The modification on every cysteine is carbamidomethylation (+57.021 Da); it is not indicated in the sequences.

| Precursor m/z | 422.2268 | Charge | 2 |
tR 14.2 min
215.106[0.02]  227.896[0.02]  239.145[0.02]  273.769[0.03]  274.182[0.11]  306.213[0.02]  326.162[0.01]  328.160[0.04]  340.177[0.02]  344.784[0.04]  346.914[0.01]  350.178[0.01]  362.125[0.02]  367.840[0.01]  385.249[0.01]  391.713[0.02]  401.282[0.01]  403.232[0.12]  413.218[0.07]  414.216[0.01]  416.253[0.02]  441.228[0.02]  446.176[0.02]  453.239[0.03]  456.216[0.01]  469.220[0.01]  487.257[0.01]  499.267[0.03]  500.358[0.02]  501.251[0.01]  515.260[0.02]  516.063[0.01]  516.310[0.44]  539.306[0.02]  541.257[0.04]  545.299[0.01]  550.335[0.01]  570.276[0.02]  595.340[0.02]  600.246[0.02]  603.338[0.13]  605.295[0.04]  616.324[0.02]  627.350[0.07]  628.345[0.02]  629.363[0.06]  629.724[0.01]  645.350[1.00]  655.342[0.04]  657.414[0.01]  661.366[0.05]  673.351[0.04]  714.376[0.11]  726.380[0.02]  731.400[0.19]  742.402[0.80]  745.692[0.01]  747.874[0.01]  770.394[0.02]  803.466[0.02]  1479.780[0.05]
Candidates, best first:
* TPELEVR, probability 0.99
Modified residues: none
Calculated monoisotopic mass: 842.4498 Da
Explained intensity: 64%
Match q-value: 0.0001
From protein: FAD-binding PCMH-type domain-containing protein (PDIGIT_LOCUS2715, A0A9W4XFE0)
Measured neutral mass: 842.439 Da
Assignments:
215.106[0.02](?)  227.896[0.02](?)  239.145[0.02](?)  273.769[0.03](?)  274.182[0.11](y2)  306.213[0.02](?)  326.162[0.01](?)  328.160[0.04](?)  340.177[0.02](?)  344.784[0.04](?)  346.914[0.01](?)  350.178[0.01](?)  362.125[0.02](?)  367.840[0.01](?)  385.249[0.01](?)  391.713[0.02](?)  401.282[0.01](?)  403.232[0.12](y3)  413.218[0.07](precursor-18^2)  414.216[0.01](?)  416.253[0.02](?)  441.228[0.02](b4)  446.176[0.02](?)  453.239[0.03](?)  456.216[0.01](?)  469.220[0.01](?)  487.257[0.01](?)  499.267[0.03](?)  500.358[0.02](?)  501.251[0.01](?)  515.260[0.02](?)  516.063[0.01](?)  516.310[0.44](y4)  539.306[0.02](?)  541.257[0.04](?)  545.299[0.01](?)  550.335[0.01](?)  570.276[0.02](b5)  595.340[0.02](?)  600.246[0.02](?)  603.338[0.13](?)  605.295[0.04](?)  616.324[0.02](?)  627.350[0.07](y5-18)  628.345[0.02](?)  629.363[0.06](?)  629.724[0.01](?)  645.350[1.00](y5)  655.342[0.04](?)  657.414[0.01](?)  661.366[0.05](?)  673.351[0.04](?)  714.376[0.11](?)  726.380[0.02](?)  731.400[0.19](?)  742.402[0.80](y6)  745.692[0.01](?)  747.874[0.01](?)  770.394[0.02](?)  803.466[0.02](?)  1479.780[0.05](?)

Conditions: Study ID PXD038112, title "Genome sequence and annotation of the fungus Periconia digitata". The specimen is from Periconia digitata. Proteomic data were generated to support genome annotation of the fungus Periconia digitata, grown in several liquid media. Mycelium proteins were extracted sequentially with different buffers and analysed by LC-MS/MS. Digestion enzyme: trypsin. Which instrument? timsTOF Pro.